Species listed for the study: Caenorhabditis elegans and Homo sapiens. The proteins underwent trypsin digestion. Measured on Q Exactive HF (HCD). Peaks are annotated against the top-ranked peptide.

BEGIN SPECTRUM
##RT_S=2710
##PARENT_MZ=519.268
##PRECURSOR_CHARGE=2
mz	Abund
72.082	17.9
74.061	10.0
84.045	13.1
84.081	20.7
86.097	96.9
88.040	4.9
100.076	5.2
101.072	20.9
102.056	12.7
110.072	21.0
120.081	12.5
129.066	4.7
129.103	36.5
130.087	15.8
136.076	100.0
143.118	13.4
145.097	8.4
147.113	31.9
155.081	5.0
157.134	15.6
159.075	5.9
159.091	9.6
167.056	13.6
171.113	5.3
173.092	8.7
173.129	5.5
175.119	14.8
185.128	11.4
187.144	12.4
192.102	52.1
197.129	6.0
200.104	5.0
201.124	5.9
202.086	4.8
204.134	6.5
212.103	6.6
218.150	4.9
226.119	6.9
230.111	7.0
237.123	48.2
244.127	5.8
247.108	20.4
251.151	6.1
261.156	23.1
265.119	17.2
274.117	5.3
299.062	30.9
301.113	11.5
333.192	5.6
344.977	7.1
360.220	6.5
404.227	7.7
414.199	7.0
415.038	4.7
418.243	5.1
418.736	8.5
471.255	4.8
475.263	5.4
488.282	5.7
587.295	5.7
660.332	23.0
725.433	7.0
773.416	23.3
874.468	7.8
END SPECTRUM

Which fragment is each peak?
136.08 (imm. Y), 86.10 (imm. L/I), 237.12 (a(2)), 129.10 (y(1)-H2O), 147.11 (y(1)), 773.42 (y(7)), 261.16 (y(2)), 660.33 (y(6)), 101.07 (imm. Q), 84.08 (imm. K-NH3), 247.11 (b(2)-H2O), 72.08 (imm. V), 265.12 (b(2)), 130.09 (y(1)-NH3), 143.12 (internal-LG-CO), 84.05 (imm. Q-NH3), 301.11 (internal-GDQ), 74.06 (imm. T), 874.47 (y(8)), 414.20 (internal-LGDQ), 244.13 (y(2)-NH3), 488.28 (y(4)), 171.11 (internal-LG), 88.04 (imm. D), 471.26 (y(4)-NH3)

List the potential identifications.
#1 YTLGDQVNK (99%)

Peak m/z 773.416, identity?
m/z 773.416 is due to y(7), that is, the last 7 residues (LGDQVNK), charge 1+.